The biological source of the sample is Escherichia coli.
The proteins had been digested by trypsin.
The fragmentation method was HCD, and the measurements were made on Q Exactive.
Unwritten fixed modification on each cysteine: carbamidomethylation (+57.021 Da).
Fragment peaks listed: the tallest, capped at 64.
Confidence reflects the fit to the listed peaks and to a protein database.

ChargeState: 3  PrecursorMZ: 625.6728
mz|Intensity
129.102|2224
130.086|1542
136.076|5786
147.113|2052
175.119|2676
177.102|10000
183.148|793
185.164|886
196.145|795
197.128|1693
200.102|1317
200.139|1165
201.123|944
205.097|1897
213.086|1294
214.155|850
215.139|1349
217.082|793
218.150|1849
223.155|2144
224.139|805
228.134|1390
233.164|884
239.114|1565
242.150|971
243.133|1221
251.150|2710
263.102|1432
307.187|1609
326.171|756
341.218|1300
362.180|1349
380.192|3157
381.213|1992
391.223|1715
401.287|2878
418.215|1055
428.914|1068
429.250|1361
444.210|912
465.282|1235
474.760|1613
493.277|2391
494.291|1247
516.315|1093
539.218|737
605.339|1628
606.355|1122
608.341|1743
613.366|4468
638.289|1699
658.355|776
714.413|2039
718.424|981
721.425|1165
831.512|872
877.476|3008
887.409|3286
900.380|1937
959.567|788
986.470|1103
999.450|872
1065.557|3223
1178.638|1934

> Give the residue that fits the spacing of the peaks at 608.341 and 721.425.
The separation is 113.084, consistent with leucine or isoleucine (L/I) at residue mass 113.084.

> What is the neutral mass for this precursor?
1873.997 Da; that is (m/z − 1.00728) times 3.

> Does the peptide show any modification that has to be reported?
No modifications to list.

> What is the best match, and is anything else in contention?
GFIELHIGASEINLYAK
Certainty: 99%

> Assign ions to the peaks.
129.10 is y1-H2O | 130.09 is y1-NH3 | 136.08 is immonium Y | 147.11 is y1 | 177.10 is a2 | 200.14 is y2-H2O | 201.12 is y2-NH3 | 205.10 is b2 | 218.15 is y2 | 242.15 is internal IGA | 341.22 is internal INL | 362.18 is internal ELH-H2O | 380.19 is internal ELH | 381.21 is y3 | 444.21 is internal SEIN | 493.28 is internal IELH | 608.34 is y5 | 658.36 is y12(2+) | 721.43 is y6 | 1065.56 is y10 | 1178.64 is y11

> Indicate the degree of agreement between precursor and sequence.
Computed m/z 625.6719, giving +1.5 ppm error.

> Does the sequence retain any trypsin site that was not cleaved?
No.

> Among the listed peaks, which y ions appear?
y1, y2, y3, y5, y6, y10, y11 and y12.